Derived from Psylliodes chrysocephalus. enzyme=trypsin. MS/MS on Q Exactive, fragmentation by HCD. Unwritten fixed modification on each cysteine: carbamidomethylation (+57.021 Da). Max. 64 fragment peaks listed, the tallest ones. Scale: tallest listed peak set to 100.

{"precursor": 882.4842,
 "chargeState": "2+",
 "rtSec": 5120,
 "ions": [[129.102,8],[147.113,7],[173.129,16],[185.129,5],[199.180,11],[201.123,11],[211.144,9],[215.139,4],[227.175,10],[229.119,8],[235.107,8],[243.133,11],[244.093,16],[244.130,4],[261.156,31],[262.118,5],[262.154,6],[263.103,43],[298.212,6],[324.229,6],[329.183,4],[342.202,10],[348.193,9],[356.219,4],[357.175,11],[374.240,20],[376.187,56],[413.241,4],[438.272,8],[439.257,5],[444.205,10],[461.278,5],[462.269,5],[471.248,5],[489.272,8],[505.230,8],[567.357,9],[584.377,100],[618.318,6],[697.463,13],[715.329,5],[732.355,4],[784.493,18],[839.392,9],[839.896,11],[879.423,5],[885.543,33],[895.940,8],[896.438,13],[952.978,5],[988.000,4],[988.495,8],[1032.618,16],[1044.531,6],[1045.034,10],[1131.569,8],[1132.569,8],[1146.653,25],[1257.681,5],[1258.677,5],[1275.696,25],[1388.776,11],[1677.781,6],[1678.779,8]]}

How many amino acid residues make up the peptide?
Residues: 15.

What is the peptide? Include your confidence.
{"FDILENFTSLPLLNK": "99%"}

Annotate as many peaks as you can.
y1-H2O (129.10) | y1 (147.11) | int. SL-CO (173.13) | int. IL-CO (199.18) | int. SL (201.12) | int. LP (211.14) | int. LE-CO (215.14) | int. IL (227.18) | int. DI (229.12) | a2 (235.11) | int. LE (243.13) | int. EN (244.09) | y2-NH3 (244.13) | y2 (261.16) | int. NF (262.12) | b2 (263.10) | int. LPL (324.23) | int. DIL (342.20) | a3 (348.19) | int. ILE (356.22) | int. LEN (357.18) | y3 (374.24) | b3 (376.19) | int. PLLN (438.27) | a4 (461.28) | int. DILE (471.25) | b4 (489.27) | y5 (584.38) | b5 (618.32) | y6 (697.46) | b6-NH3 (715.33) | b6 (732.36) | y7 (784.49) | b7 (879.42) | y8 (885.54) | y9 (1032.62) | y10 (1146.65) | y11-H2O (1257.68) | y11-NH3 (1258.68) | y11 (1275.70) | y12 (1388.78)